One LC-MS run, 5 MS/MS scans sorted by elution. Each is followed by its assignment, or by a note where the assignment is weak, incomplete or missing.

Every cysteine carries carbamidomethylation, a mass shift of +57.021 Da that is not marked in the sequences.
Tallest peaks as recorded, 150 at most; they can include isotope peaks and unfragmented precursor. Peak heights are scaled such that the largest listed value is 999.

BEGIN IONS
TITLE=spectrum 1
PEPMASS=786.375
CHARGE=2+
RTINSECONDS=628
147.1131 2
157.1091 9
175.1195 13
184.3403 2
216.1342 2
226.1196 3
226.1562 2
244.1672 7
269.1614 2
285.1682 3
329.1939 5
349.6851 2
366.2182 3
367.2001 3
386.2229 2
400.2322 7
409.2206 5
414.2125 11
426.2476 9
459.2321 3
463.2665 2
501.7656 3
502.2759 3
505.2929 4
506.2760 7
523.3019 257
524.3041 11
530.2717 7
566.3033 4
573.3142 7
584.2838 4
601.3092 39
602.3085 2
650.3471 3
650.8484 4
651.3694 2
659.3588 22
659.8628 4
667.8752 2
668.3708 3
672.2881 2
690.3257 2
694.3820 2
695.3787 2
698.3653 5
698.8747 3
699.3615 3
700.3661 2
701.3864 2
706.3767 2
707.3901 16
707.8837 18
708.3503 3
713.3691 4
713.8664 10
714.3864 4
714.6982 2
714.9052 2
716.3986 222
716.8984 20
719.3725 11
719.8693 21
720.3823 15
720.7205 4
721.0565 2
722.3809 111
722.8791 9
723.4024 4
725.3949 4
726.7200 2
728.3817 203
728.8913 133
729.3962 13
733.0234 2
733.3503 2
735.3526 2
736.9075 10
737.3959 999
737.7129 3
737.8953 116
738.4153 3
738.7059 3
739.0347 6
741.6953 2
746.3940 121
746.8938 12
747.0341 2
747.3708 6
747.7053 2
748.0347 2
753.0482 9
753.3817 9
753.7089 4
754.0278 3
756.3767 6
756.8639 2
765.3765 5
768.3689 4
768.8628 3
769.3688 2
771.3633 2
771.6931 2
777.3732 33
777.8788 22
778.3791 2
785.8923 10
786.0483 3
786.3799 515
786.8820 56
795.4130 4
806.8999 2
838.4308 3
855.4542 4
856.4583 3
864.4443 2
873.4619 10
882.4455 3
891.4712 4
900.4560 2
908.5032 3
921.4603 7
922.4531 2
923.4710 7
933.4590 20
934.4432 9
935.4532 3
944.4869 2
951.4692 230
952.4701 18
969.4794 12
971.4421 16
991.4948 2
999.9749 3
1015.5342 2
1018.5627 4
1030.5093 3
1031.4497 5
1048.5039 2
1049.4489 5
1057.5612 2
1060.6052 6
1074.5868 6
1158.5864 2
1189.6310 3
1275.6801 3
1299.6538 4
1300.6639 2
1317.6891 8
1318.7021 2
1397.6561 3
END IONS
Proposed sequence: RGSSAAAPPSS[Phospho]PPPGR
How sure: 55%
Other possibilities: anything else - 45%
What each peak is: 175.1195 [y1 +R] | 329.1939 [y3 +PG] | 426.2476 [y4 +P] | 523.3019 [y5 +P] | 971.4421 [y9] | 459.2321 [b5] | 530.2717 [b6 +A] | 601.3092 [b7 +A] | 698.3653 [b8 +P] | 349.6851 [b8^2+] | 795.4130 [b9 +P] | 882.4455 [b10 +S] | 1049.4489 [b11 +S[Phospho]] | 157.1091 [y1-18] | 409.2206 [y4-17] | 506.2760 [y5-17] | 672.2881 [y6-18] | 873.4619 [y9-98] | 944.4869 [y10-98] | 1015.5342 [y11-98] | 584.2838 [b7-17] | 864.4443 [b10-18] | 951.4692 [b11-98] | 1031.4497 [b11-18] | 1048.5039 [b12-98] | 1299.6538 [b15-98] | 502.2759 [a6] | 573.3142 [a7] | 737.3959 [prec-98^2+] | 777.3732 [prec-18^2+] | 524.3041 [y5 13C] | 602.3085 [b7 13C] | 737.8953 [prec-98^2+ 13C] | 777.8788 [prec-18^2+ 13C] | 778.3791 [prec-18^2+ 13C2] | 952.4701 [b11-98 13C] | 1300.6639 [b15-98 13C]

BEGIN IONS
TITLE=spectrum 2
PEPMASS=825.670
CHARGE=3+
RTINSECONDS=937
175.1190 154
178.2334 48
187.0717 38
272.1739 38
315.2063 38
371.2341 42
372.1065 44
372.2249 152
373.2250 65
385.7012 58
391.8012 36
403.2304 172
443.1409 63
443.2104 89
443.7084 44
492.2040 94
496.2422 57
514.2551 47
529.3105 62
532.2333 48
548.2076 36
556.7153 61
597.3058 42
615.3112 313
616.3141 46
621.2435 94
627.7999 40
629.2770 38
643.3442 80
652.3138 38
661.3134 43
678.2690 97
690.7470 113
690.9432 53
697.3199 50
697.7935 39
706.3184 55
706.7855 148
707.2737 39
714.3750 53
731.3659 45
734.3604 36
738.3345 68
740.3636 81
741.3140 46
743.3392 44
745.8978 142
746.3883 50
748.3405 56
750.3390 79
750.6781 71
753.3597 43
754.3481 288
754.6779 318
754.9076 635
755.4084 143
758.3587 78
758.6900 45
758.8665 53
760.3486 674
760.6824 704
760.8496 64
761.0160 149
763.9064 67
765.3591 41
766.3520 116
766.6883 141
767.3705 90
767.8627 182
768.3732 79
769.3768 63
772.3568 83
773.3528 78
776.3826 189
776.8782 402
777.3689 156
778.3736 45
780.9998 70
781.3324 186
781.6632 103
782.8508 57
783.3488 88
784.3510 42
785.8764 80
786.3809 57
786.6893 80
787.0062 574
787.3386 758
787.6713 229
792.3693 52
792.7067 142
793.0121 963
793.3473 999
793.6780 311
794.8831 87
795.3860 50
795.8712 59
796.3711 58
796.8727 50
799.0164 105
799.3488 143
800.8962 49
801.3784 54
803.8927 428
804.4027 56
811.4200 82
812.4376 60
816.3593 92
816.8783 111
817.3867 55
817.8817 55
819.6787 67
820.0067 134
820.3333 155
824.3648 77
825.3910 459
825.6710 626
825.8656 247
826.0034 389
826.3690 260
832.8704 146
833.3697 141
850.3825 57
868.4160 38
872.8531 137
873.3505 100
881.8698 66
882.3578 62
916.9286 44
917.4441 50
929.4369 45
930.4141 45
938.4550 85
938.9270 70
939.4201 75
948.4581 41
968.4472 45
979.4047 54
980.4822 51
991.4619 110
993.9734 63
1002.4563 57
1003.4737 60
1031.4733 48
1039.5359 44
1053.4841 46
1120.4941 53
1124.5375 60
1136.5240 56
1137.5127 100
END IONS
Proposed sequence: RTEARSS[Phospho]DEENGPPSS[Phospho]PDLDR
How sure: 45%
Other possibilities: RTEARS[Phospho]SDEENGPPSS[Phospho]PDLDR - 25%; RT[Phospho]EARSSDEENGPPSS[Phospho]PDLDR - 10%; RTEARSS[Phospho]DEENGPPS[Phospho]SPDLDR - 10%
What each peak is for the leading candidate: 175.1190 [y1 +R] | 403.2304 [y3 +LD] | 615.3112 [y5 +PD] | 532.2333 [y9^2+] | 492.2040 [b8^2+] | 556.7153 [b9^2+ +E] | 621.2435 [b10^2+ +E] | 678.2690 [b11^2+ +N] | 706.7855 [b12^2+ +G] | 868.4160 [y8-98] | 1136.5240 [y11-98] | 882.3578 [y16-98^2+] | 597.3058 [b5-17] | 385.7012 [b7-98^2+] | 443.2104 [b8-98^2+] | 548.2076 [b9-17^2+] | 629.2770 [b11-98^2+] | 706.3184 [b13-98^2+] | 881.8698 [b16-98^2+] | 793.0121 [prec-98^3+] | 819.6787 [prec-18^3+] | 820.0067 [prec-17^3+] | 825.6710 [prec^3+] | 443.7084 [b8-98^2+ 13C] | 616.3141 [y5 13C] | 793.3473 [prec-98^3+ 13C] | 793.6780 [prec-98^3+ 13C2] | 826.0034 [prec^3+ 13C]

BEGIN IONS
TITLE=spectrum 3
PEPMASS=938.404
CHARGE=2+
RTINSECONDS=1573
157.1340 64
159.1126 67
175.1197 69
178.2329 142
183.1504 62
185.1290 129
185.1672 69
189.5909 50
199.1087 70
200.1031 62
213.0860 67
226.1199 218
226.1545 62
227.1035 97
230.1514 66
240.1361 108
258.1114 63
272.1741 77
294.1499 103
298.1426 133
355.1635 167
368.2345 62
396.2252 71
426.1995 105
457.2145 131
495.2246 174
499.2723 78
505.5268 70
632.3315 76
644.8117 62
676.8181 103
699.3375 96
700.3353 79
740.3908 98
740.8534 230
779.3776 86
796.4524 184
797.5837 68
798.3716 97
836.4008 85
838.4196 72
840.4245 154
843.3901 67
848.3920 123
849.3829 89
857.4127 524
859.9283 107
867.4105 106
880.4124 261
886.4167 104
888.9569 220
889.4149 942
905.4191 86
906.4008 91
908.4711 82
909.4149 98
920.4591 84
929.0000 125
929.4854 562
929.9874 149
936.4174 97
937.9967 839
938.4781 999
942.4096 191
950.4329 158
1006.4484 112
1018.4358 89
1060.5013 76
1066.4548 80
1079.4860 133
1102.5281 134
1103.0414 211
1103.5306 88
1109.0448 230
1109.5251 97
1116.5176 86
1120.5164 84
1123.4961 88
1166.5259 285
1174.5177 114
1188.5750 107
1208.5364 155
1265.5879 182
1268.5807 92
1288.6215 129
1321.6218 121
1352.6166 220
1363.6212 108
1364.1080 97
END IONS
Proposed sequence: S[Phospho]LDGASVSENHEIYM[Oxidation]K
How sure: 99%
Formula: C75H119N20O32PS
Intensity explained: 32%
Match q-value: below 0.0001
What each peak is: 294.1499 [y2 +M[Oxidation]K] | 457.2145 [y3 +Y] | 699.3375 [y5 +EI] | 836.4008 [y6 +H] | 950.4329 [y7 +N] | 1079.4860 [y8 +E] | 1166.5259 [y9 +S] | 1265.5879 [y10 +V] | 1352.6166 [y11 +S] | 676.8181 [y11^2+] | 740.8534 [y13^2+ +GA] | 798.3716 [y14^2+ +D] | 230.1514 [y2-64] | 1102.5281 [y9-64] | 1288.6215 [y11-64] | 644.8117 [y11-64^2+] | 298.1426 [b3-98] | 355.1635 [b4-98] | 426.1995 [b5-98] | 942.4096 [b10-98] | 1208.5364 [b12-98] | 1321.6218 [b13-98] | 889.4149 [prec-98^2+] | 906.4008 [prec-64^2+] | 700.3353 [y5 13C] | 1103.5306 [y9-64 13C]

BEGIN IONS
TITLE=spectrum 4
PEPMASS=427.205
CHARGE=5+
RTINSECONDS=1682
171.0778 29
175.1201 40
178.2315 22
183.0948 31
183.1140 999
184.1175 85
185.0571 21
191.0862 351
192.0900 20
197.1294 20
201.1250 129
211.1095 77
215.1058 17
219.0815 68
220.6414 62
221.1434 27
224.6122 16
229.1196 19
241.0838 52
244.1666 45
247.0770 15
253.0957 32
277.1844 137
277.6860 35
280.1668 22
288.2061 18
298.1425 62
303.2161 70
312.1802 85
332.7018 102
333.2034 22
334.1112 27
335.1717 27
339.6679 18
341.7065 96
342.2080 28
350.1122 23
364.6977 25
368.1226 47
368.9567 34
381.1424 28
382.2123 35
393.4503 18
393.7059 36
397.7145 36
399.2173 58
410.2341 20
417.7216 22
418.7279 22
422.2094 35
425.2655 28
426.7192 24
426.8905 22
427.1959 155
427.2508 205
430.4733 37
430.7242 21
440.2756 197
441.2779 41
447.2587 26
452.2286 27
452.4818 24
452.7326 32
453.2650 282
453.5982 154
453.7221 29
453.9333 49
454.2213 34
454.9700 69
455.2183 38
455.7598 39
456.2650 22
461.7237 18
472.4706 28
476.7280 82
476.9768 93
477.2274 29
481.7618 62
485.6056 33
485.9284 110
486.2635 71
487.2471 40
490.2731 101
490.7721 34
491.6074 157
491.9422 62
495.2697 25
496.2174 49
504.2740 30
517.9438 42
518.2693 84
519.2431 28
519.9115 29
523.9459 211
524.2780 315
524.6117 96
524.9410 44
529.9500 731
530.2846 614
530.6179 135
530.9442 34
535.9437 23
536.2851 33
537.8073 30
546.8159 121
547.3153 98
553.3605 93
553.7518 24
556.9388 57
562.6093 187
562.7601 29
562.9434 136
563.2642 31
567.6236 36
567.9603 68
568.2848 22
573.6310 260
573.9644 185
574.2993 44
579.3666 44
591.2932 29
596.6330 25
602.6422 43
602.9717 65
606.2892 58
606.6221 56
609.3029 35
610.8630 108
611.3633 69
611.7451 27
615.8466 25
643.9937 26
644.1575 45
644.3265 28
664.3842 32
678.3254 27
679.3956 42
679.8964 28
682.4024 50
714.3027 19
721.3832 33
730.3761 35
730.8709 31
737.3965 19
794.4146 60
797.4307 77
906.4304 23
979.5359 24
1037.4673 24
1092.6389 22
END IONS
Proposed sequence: EVSMDDHKLS[Phospho]LDELHRK
How sure: 99%
Formula: C86H143N26O33PS
Intensity explained: 27%
What each peak is: 303.2161 [y2 +RK] | 440.2756 [y3 +H] | 220.6414 [y3^2+] | 553.3605 [y4 +L] | 277.1844 [y4^2+] | 682.4024 [y5 +E] | 341.7065 [y5^2+] | 797.4307 [y6 +D] | 399.2173 [y6^2+] | 455.7598 [y7^2+ +L] | 485.9284 [y11^3+] | 562.6093 [y13^3+ +DD] | 606.2892 [y14^3+ +M] | 229.1196 [b2 +EV] | 611.7451 [b10^2+] | 332.7018 [y5-18^2+] | 979.5359 [y8-98] | 490.2731 [y8-98^2+] | 546.8159 [y9-98^2+] | 610.8630 [y10-98^2+] | 679.3956 [y11-98^2+] | 794.4146 [y13-98^2+] | 211.1095 [b2-18] | 298.1425 [b3-18] | 519.2431 [b9-18^2+] | 562.7601 [b10-98^2+] | 201.1250 [a2] | 334.1112 [int SMD] | 368.1226 [int DDH] | 496.2174 [int DDHK] | 221.1434 [y3^2+ 13C] | 277.6860 [y4^2+ 13C] | 333.2034 [y5-18^2+ 13C] | 342.2080 [y5^2+ 13C] | 441.2779 [y3 13C] | 456.2650 [y7^2+ 13C] | 486.2635 [y11^3+ 13C] | 490.7721 [y8-98^2+ 13C] | 547.3153 [y9-98^2+ 13C] | 562.9434 [y13^3+ 13C] | 563.2642 [b10-98^2+ 13C] | 606.6221 [y14^3+ 13C] | 611.3633 [y10-98^2+ 13C] | 679.8964 [y11-98^2+ 13C]

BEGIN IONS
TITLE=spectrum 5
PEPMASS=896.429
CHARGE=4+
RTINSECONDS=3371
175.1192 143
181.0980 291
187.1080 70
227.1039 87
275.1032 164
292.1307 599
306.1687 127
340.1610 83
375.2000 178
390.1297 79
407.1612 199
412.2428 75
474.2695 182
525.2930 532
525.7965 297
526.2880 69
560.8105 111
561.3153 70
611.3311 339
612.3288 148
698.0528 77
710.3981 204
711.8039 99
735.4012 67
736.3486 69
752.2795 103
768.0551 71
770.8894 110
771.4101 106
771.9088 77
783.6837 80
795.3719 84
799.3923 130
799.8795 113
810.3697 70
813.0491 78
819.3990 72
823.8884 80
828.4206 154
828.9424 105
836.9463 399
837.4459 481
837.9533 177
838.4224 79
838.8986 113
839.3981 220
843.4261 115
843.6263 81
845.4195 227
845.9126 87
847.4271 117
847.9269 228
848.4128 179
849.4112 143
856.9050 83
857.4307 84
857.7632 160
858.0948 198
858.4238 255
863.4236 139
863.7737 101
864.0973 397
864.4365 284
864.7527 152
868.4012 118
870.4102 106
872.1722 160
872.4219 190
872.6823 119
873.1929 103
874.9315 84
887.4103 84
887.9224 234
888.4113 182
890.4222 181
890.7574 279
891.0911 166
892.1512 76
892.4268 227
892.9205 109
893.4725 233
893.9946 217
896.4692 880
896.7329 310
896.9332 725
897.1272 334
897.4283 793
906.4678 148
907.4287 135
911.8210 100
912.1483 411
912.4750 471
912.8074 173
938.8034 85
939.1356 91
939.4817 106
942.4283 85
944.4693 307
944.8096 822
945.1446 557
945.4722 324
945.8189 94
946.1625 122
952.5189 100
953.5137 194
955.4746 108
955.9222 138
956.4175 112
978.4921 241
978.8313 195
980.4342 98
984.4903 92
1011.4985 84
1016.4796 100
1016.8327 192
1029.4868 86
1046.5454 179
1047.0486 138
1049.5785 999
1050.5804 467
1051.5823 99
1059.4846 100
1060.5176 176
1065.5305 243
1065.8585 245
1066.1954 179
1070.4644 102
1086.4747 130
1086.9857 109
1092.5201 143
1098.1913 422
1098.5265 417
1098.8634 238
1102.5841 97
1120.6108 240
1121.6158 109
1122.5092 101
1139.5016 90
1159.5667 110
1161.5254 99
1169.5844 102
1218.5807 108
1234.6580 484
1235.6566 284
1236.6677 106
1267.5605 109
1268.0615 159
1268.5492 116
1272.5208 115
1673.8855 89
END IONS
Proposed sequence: YQDEDTPPLEHS[Phospho]PAHLPNQVNAPELVHVAER
How sure: 95%
Other possibilities: YQDEDT[Phospho]PPLEHSPAHLPNQVNAPELVHVAER - 5%
Formula: C153H233N44O54P
Intensity explained: 36%
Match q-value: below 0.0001
What each peak is for the leading candidate: 175.1192 [y1 +R] | 375.2000 [y3 +AE] | 474.2695 [y4 +V] | 611.3311 [y5 +H] | 306.1687 [y5^2+] | 710.3981 [y6 +V] | 412.2428 [y7^2+ +L] | 952.5189 [y8 +E] | 1049.5785 [y9 +P] | 525.2930 [y9^2+] | 1120.6108 [y10 +A] | 560.8105 [y10^2+] | 1234.6580 [y11 +N] | 836.9463 [y15^2+] | 944.4693 [y25^3+] | 292.1307 [b2 +YQ] | 407.1612 [b3 +D] | 752.2795 [b6 +EDT] | 783.6837 [b20^3+] | 1267.5605 [b22^2+ +NA] | 828.4206 [y15-17^2+] | 953.5137 [y17-17^2+] | 275.1032 [b2-17] | 390.1297 [b3-17] | 1218.5807 [b22-98^2+] | 340.1610 [int PNQ] | 525.7965 [y9^2+ 13C] | 561.3153 [y10^2+ 13C] | 612.3288 [y5 13C] | 837.4459 [y15^2+ 13C] | 837.9533 [y15^2+ 13C2] | 944.8096 [y25^3+ 13C] | 945.1446 [y25^3+ 13C2] | 945.4722 [y25^3+ 13C3] | 1050.5804 [y9 13C] | 1051.5823 [y9 13C2] | 1121.6158 [y10 13C] | 1235.6566 [y11 13C] | 1236.6677 [y11 13C2] | 1268.0615 [b22^2+ 13C]

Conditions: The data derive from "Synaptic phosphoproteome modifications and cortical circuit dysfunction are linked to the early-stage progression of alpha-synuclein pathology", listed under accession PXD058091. Sample organism: Mus musculus. Conditions of this sample: strain: C57; material: sensorimotor cortex homogenate; treatment: alpha-synuclein preformed fibrils; time: 3 months post-injection; extract: phosphopeptide enrichment (PolyMAC). Peptides were produced with trypsin as the protease. The peptide ions were fragmented by HCD; the mass spectrometer was Orbitrap Fusion Lumos.